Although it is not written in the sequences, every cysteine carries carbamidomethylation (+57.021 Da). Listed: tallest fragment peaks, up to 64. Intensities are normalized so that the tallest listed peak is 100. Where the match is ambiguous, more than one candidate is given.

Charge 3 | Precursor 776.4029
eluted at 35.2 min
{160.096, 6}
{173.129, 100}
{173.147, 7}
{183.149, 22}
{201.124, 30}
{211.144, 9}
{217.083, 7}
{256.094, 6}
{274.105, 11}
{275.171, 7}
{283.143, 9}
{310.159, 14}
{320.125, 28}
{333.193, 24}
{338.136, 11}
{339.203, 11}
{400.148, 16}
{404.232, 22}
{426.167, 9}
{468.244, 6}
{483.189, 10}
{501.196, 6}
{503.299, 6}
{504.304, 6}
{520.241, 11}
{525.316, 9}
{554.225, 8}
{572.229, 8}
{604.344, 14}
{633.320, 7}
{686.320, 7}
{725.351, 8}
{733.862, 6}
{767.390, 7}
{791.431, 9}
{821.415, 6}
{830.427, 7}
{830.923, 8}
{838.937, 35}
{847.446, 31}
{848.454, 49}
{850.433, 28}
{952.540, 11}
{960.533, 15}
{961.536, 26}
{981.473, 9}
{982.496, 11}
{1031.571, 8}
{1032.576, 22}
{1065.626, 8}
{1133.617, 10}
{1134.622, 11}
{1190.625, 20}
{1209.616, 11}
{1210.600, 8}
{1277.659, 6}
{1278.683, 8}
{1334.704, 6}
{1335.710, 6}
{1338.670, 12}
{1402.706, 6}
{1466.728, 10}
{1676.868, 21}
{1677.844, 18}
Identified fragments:
m/z 275.171: y2
m/z 525.316: y4
m/z 982.496: y8
m/z 1209.616: y10
m/z 1338.670: y11
m/z 1466.728: y12
m/z 733.862: y12++
m/z 1676.868: y14
m/z 838.937: y14++
m/z 201.124: b2
m/z 850.433: y7-NH3
m/z 725.351: y12-NH3++
m/z 830.427: y14-NH3++
m/z 520.241: b5-H2O
m/z 633.320: b6-H2O
m/z 173.129: a2
m/z 320.125: int SSY-H2O
m/z 338.136: int SSY
m/z 339.203: int PIQ
m/z 468.244: int PIQE
m/z 830.923: y14-NH3++ M+1
Putative peptide: SLSSYIPIQENLDNLDHIQK
Posterior probability: 90%
Mods: none
Molecular formula: C102H163N27O35
Cleavages seen: 8 of 19
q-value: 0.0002
Order taken from the database: S1-L2, S3-I6, P7-I8, N11-L12, D13-D16, H17-I18, Q19-K20

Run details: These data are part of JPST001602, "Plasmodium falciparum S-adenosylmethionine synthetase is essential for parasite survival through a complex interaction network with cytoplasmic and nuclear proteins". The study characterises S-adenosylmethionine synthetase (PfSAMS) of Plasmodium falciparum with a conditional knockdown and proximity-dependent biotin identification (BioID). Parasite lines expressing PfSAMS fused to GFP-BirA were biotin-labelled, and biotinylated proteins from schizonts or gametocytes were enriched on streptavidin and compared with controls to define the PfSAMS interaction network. Recorded for this sample: organism: Plasmodium falciparum; strain: NF54; extract: streptavidin pull-down of biotinylated proteins; method: nanoLC-MS/MS Orbitrap Exploris 480 DDA positive mode. Protease: trypsin. Ion dissociation was performed by HCD.